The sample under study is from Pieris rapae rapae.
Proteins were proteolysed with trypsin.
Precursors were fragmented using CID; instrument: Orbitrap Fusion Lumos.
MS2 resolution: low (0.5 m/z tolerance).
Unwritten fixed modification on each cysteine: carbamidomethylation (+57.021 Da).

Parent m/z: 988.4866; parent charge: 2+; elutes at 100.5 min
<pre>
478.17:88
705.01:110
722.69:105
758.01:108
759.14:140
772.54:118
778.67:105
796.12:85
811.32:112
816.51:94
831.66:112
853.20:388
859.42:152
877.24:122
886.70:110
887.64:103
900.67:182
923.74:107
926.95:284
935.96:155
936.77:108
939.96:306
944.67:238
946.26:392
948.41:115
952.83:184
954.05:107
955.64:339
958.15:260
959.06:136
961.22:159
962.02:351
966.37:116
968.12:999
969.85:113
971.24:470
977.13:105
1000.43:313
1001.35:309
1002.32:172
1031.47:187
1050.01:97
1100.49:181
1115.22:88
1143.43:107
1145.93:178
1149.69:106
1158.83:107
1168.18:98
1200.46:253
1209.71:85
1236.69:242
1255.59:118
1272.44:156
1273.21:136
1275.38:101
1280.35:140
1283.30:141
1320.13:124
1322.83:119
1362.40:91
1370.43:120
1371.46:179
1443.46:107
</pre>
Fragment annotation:
y4: 478.17
y7: 796.12
y8: 853.20
y9: 1000.43
y11: 1200.46
y13: 1370.43
b9: 877.24
b8-NH3: 759.14
b9-H2O: 859.42
Peptide call: SSFNGIVATVFGCTGFVGR
Confidence: 0.99
PTMs: only the fixed ones | Chemical formula: C88H134N24O26S | Theoretical neutral mass: 1974.9622 Da | Precursor mass error: -1.8 ppm | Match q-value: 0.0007 | From protein: NADH dehydrogenase [ubiquinone] 1 alpha subcomplex subunit 9, mitochondrial (PIBRA_LOCUS9804, A0A9P0TU83) | Position in protein: 50-68 | Neutral mass: 1974.959 Da | Order taken from the database: S1-I6, V7-A8, C13-G15, F16-R19